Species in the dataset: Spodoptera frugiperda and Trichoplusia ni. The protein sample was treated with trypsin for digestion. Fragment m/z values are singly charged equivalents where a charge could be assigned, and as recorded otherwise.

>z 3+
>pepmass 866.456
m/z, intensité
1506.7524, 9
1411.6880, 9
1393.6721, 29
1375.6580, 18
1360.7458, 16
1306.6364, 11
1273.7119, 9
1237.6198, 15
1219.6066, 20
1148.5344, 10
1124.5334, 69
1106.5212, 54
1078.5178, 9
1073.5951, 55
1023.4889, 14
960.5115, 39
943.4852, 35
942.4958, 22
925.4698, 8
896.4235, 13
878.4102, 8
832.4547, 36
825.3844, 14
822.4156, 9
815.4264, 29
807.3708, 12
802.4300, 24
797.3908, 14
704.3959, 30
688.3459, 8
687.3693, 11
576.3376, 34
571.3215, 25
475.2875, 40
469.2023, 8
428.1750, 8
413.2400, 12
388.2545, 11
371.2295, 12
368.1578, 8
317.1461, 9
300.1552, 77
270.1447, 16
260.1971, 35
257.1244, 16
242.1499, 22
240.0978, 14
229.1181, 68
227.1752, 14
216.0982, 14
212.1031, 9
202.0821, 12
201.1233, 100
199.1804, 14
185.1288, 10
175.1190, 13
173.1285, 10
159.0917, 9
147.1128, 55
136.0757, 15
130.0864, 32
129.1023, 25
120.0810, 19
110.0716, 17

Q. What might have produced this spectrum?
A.
1. DIALGQSHSNTISSILQQQTSQIK	high, 99%

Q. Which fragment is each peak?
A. {"110.0716": "immonium H", "129.1023": "y1-H2O", "130.0864": "y1-NH3", "147.1128": "y1", "185.1288": "int(IA)", "199.1804": "int(IL-CO)", "201.1233": "a2", "202.0821": "int(SN)", "216.0982": "int(QS)", "227.1752": "int(IL)", "229.1181": "b2", "242.1499": "int(LQ)", "257.1244": "int(QQ)", "260.1971": "y2", "300.1552": "b3", "317.1461": "int(QTS)", "371.2295": "y3-NH3", "388.2545": "y3", "413.2400": "b4", "475.2875": "y4", "576.3376": "y5", "687.3693": "y6-NH3", "704.3959": "y6", "815.4264": "y7-NH3", "822.4156": "b8", "832.4547": "y7", "942.4958": "y8-H2O", "943.4852": "y8-NH3", "960.5115": "y8", "1023.4889": "b10", "1073.5951": "y9", "1106.5212": "b11-H2O", "1124.5334": "b11", "1219.6066": "b12-H2O", "1237.6198": "b12", "1273.7119": "y11", "1306.6364": "b13-H2O", "1360.7458": "y12", "1393.6721": "b14-H2O", "1411.6880": "b14", "1506.7524": "b15-H2O"}

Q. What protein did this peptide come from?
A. Nucleoporin 88 (LOC118275097, A0A9R0DT70, Spodoptera frugiperda), residues 627 to 650 (shared; other genes: 1).